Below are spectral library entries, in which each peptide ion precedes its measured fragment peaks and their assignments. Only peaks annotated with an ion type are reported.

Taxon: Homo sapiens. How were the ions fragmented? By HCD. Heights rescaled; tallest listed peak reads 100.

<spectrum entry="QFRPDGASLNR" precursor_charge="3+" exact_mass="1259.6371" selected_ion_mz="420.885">
<mz>158.092 173.128 175.119 201.123 213.086 270.107 272.135 289.161 313.655 342.167 377.684 402.245 414.882 415.212 472.251 489.277 493.262 560.314 566.796 617.335 627.288 684.309 755.344 829.415</mz>
<intensity>9 28 37 7 8 8 35 55 50 8 6 43 67 82 7 100 9 7 12 41 36 63 14 7</intensity>
<label>"y1-17" "int(SL-28)" "y1" "int(SL)" "int(PD)" "int(PDG)" "y2-17" "y2" "b5-18(2+)" "b6-18(2+)" "b7-18(2+)" "y3" "precursor-18(3+)" "y8(2+)" "y4-17" "y4" "y9(2+)" "y5" "y10(2+)" "y6" "b5-17" "b6-17" "b7-17" "y8"</label>
</spectrum>
Posterior probability: 99%

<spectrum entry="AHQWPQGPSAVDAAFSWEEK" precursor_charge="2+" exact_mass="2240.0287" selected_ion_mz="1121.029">
<mz>110.071 130.086 147.113 159.092 181.109 209.103 226.120 258.145 276.155 283.141 287.150 315.144 319.151 320.135 337.162 387.189 495.247 523.241 538.261 678.309 825.376 896.413 967.447 1082.478 1493.690 1718.801</mz>
<intensity>6 4 5 5 6 59 4 6 7 5 7 4 5 8 100 8 9 22 3 14 8 3 9 8 11 8</intensity>
<label>"immonium H" "y1-17" "y1" "immonium W" "a2" "b2" "int(PQ)" "y2-18" "y2" "int(PQG)" "int(QW-28)" "int(QW)" "b3-18" "b3-17" "b3" "y3-18" "a4" "b4" "int(PQGPSA)" "y5" "y6" "y7" "y8" "y9" "y14" "y16"</label>
</spectrum>
Posterior probability: 99%

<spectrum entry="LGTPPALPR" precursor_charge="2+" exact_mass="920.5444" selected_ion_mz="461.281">
<mz>141.104 153.103 159.077 169.098 171.114 175.120 181.098 199.108 255.146 272.174 277.178 282.183 325.704 367.223 379.236 385.258 395.733 456.295 536.326 553.349 633.375 650.401 790.462 808.475</mz>
<intensity>2 12 3 3 10 7 11 2 7 6 24 2 38 12 4 6 4 23 2 100 2 32 2 4</intensity>
<label>"int(PA-28)" "b2-18" "int(GT)" "int(PA)" "b2" "y1" "int(TP-18)" "int(TP)" "y2-17" "y2" "y5(2+)" "int(PAL)" "y6(2+)" "y7-18(2+)" "int(PPAL)" "y3" "y8-18(2+)" "y4" "y5-17" "y5" "y6-17" "y6" "y8-18" "y8"</label>
</spectrum>
Posterior probability: 99%

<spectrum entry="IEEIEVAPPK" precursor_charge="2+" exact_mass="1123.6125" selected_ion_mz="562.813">
<mz>129.102 130.086 147.113 215.139 225.122 226.155 243.134 244.140 244.165 259.091 300.156 341.218 354.165 372.176 412.255 511.319 622.354 640.367 753.454 882.493 993.520 1011.531 1012.539</mz>
<intensity>16 8 10 54 2 8 40 4 21 4 2 100 9 9 19 3 3 9 14 18 3 7 9</intensity>
<label>"y1-18" "y1-17" "y1" "a2" "b2-18" "y2-18" "b2" "b2+i" "y2" "int(EE)" "int(EVA)" "y3" "b3-18" "b3" "y4" "y5" "y6-18" "y6" "y7" "y8" "y9-18" "y9" "y9+i"</label>
</spectrum>
Posterior probability: 99%